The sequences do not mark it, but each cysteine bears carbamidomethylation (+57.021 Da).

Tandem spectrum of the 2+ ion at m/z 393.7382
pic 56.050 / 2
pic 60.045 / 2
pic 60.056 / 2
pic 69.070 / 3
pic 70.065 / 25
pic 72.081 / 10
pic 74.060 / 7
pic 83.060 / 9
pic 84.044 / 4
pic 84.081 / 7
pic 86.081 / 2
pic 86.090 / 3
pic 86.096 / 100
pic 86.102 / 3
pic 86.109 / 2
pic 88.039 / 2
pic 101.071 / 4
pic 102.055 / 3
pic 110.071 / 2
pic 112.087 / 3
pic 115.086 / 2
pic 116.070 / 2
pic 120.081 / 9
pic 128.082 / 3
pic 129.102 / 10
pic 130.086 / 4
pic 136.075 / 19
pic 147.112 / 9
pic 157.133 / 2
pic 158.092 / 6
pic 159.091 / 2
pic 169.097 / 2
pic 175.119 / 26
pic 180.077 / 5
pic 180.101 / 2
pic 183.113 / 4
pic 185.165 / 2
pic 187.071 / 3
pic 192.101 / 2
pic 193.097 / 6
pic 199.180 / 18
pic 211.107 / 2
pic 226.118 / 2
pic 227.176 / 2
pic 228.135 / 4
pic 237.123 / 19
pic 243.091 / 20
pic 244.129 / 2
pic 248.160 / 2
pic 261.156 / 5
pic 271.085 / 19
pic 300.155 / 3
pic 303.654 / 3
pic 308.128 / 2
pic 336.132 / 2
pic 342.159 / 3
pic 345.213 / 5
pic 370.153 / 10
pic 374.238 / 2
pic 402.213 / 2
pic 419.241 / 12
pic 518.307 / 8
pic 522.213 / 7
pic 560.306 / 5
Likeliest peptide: IIGELNK
Probability: 85%
Other contenders: none
PTMs: none
Source protein: GTP-binding protein 10 (GTPBP10, A4D1E9)
Protein positions: 105-111
Species: Homo sapiens
Interpreted peaks: imm E-H2O at 84.044, imm K-NH3 at 84.081, imm L/I at 86.096, imm E at 102.055, y1-H2O at 129.102, y1-NH3 at 130.086, y1 at 147.112, a2 at 199.180, b2 at 227.176, y2-NH3 at 244.129, y2 at 261.156, internal-IGE at 300.155, y3 at 374.238, y5 at 560.306

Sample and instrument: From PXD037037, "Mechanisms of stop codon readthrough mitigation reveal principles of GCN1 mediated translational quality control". The study covers Caenorhabditis elegans and Homo sapiens. The digest was prepared with trypsin. Acquired on Q Exactive HF with HCD.